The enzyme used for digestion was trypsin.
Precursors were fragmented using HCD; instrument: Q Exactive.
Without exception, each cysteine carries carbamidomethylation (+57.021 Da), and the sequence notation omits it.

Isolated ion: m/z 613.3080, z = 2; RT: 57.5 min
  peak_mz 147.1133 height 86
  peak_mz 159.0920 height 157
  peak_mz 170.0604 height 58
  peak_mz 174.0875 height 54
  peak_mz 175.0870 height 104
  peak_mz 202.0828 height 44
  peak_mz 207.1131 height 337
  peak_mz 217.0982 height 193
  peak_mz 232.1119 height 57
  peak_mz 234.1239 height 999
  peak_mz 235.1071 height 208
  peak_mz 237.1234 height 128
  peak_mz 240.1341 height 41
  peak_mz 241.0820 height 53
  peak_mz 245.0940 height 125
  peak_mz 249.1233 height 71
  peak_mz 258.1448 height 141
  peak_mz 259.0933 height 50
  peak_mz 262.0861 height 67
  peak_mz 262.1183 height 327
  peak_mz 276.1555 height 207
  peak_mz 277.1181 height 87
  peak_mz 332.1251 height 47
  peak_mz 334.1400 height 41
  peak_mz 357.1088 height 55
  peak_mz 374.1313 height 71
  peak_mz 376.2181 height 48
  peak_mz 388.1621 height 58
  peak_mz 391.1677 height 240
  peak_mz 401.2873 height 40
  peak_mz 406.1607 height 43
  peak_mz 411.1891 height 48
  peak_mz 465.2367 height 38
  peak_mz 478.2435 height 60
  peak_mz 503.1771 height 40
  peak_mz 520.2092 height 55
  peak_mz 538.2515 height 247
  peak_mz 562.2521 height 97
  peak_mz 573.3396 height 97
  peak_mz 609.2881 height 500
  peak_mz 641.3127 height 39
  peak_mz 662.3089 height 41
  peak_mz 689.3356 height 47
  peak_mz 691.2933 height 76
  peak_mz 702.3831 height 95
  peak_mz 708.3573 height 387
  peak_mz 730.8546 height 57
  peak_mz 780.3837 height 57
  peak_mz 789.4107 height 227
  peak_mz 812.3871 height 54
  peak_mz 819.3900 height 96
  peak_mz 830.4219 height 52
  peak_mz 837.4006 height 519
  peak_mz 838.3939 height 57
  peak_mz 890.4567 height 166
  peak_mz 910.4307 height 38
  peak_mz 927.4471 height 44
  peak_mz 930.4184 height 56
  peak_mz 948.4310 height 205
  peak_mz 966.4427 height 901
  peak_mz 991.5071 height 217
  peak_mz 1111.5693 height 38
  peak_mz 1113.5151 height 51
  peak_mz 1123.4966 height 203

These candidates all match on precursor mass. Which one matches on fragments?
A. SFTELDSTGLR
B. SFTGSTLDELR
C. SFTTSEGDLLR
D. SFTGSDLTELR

Selected: C, SFTTSEGDLLR. b and y ions with a match: 3 for A, 3 for B, 7 for C and 3 for D.

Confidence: near certain, 99%
Interpreted peaks: 401.29 -> y3 | 573.34 -> y5 | 702.38 -> y6 | 789.41 -> y7 | 890.46 -> y8 | 991.51 -> y9 | 235.11 -> b2 | 217.10 -> b2-H2O | 207.11 -> a2
Likely also present: NFEEVAFDEK (2+, m/z 614.28): 147.11 -> y1 | 262.12 -> b2 | 276.16 -> y2 | 538.25 -> y4 | 609.29 -> y5 | 708.36 -> y6 | 837.40 -> y7 | 966.44 -> y8 | 1113.52 -> y9